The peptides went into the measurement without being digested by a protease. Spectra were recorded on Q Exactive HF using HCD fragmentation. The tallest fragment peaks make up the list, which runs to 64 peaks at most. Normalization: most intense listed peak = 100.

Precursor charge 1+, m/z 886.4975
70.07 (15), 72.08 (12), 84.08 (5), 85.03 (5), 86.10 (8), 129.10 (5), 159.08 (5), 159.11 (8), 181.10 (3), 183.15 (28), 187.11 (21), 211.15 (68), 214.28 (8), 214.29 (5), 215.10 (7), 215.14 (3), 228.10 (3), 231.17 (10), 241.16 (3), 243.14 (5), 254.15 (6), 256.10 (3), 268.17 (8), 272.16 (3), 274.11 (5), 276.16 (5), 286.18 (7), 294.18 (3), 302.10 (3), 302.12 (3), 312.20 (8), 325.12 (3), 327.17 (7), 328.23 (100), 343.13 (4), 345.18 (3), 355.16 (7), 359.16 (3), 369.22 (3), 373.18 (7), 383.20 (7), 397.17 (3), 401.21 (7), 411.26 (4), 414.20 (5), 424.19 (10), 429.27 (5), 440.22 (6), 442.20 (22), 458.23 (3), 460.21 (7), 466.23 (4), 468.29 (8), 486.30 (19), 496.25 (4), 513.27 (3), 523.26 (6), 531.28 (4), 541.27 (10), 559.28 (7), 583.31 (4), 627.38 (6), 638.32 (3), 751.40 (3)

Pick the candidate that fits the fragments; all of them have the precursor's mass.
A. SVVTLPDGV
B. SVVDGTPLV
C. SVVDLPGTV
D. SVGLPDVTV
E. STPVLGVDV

B - SVVDGTPLV. The counts of b and y ions that match are 2 for A, 9 for B, 5 for C, 1 for D and 0 for E.

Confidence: secure
Annotated peaks: 70.07 [imm P], 72.08 [imm V], 86.10 [imm L/I], 159.08 [internal-GT], 159.11 [a2], 183.15 [internal-PL-CO], 187.11 [b2], 211.15 [internal-PL], 215.10 [internal-VD], 231.17 [y2], 256.10 [internal-DGT-H2O], 274.11 [internal-DGT], 286.18 [b3], 294.18 [internal-TPL-H2O], 312.20 [internal-TPL], 328.23 [y3], 369.22 [internal-GTPL], 373.18 [internal-VDGT], 383.20 [b4-H2O], 401.21 [b4], 411.26 [y4-H2O], 429.27 [y4], 440.22 [b5-H2O], 458.23 [b5], 468.29 [y5-H2O], 486.30 [y5], 531.28 [a6], 541.27 [b6-H2O], 559.28 [b6], 583.31 [y6-H2O], 638.32 [b7-H2O], 751.40 [b8-H2O]